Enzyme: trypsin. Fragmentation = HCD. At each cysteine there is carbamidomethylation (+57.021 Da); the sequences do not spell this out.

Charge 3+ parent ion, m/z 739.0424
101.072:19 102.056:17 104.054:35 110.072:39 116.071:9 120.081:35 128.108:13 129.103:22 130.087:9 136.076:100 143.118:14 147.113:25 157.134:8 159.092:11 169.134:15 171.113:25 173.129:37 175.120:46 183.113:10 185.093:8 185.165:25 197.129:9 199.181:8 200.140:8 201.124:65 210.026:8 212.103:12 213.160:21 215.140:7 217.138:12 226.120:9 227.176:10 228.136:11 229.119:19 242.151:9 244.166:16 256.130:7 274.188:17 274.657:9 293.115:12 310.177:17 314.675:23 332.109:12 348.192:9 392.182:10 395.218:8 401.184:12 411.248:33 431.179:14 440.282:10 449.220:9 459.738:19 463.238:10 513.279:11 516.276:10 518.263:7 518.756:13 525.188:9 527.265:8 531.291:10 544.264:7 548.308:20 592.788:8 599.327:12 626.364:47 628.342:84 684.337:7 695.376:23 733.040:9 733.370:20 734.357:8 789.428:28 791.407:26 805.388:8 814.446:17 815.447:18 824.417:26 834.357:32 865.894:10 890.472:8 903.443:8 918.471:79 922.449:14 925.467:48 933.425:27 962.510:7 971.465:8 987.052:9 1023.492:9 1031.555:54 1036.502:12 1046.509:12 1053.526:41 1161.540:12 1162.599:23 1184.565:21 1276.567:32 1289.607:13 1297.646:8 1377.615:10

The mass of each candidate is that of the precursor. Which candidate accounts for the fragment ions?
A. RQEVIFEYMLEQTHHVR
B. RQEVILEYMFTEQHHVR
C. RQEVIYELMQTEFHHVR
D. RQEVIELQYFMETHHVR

Pick C, RQEVIYELMQTEFHHVR.

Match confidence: secure
Matched peaks:
136.076 immonium Y
918.471 b7
201.124 internal EV-CO
1031.555 b8
925.467 y7
626.364 b5
175.120 y1
1053.526 y8
110.072 immonium H
104.054 immonium M
120.081 immonium F
411.248 y3
789.428 b6
824.417 y6
185.165 internal VI-CO
695.376 y5
1162.599 b9
213.160 internal VI
1184.565 y9
733.370 precursor-NH3+++
548.308 y4
101.072 immonium Q
229.119 internal EV
459.738 b7++
102.056 immonium E
274.188 y2
518.756 y8-NH3++
293.115 internal YE
1036.502 y8-NH3
513.279 b4
463.238 y7++
516.276 b8++
733.040 precursor-H2O+++
274.657 y4++
348.192 y5++
527.265 y8++
971.465 b15++
592.788 y9++
395.218 b6++
890.472 a7
1297.646 y10
518.263 y8-H2O++